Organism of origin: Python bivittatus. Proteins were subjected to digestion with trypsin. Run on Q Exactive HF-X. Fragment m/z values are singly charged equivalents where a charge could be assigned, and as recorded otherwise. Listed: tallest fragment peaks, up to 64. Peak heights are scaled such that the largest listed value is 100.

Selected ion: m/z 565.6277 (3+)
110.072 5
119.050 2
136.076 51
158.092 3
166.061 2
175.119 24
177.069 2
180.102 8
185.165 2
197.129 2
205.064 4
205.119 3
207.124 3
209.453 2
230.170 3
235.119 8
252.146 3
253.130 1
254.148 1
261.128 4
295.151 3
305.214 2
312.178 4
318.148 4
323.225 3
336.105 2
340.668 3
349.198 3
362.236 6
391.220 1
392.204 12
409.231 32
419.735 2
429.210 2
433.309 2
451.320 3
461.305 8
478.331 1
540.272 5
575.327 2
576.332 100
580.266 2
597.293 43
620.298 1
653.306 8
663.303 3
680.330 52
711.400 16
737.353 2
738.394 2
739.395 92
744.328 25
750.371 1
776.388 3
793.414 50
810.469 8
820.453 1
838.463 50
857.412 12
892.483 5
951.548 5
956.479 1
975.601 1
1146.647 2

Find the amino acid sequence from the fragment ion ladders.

In neutral form, the 3+ precursor at m/z 565.6277 has a mass of 1693.861 Da.

y fragments, read from the C-terminus, starting with one water and one proton (19.018):
y1 175.119: +156.101 = R
y2 312.178: +137.059 = H
y3 409.231: +97.053 = P
y4 540.272: +131.041 = M
y5 597.293: +57.021 = G
y6 744.328: +147.035 = M(+15.99)
y7 857.412: +113.084 = L/I
y8 956.479: +99.067 = V
MH+ minus the last y ion: 738.39 = a gap (residues unknown)

b-ion series, N-terminus onward, starting at 1.007 (a proton):
b1 362.236: +361.229 = G with the terminal +304.21
b2 461.305: +99.069 = V
b3 576.332: +115.027 = D
b4 739.395: +163.063 = Y
b5 838.463: +99.068 = V
b6 951.548: +113.085 = L/I

This spectrum was matched to [TMTpro]-GVDYVIM[Oxidation]GMPHR, which has a computed mass of 1693.860 Da. The masses do not tell L from I, so that choice is not read from the ladders.

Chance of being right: 99%
Assigned peaks:
576.332	b3
739.395	b4
680.330	y6-CH4SO
136.076	immonium Y
838.463	b5
793.414	y7-CH4SO
597.293	y5
409.231	y3
744.328	y6
175.119	y1
711.400	a4
857.412	y7
392.204	y3-NH3
461.305	b2
810.469	a5
235.119	int. PH
362.236	b1
951.548	b6
540.272	y4
892.483	y8-CH4SO
110.072	immonium H
205.064	int. M[Oxidation]G
318.148	int. IM[Oxidation]G
261.128	int. IM[Oxidation]
312.178	y2
205.119	y3²⁺
207.124	int. PH-CO
295.151	y2-NH3
158.092	y1-NH3
433.309	a2
305.214	whole tag
580.266	y5-NH3
429.210	y7²⁺
177.069	int. M[Oxidation]G-CO
336.105	int. M[Oxidation]GM
956.479	y8
391.220	y3-H2O
820.453	b5-H2O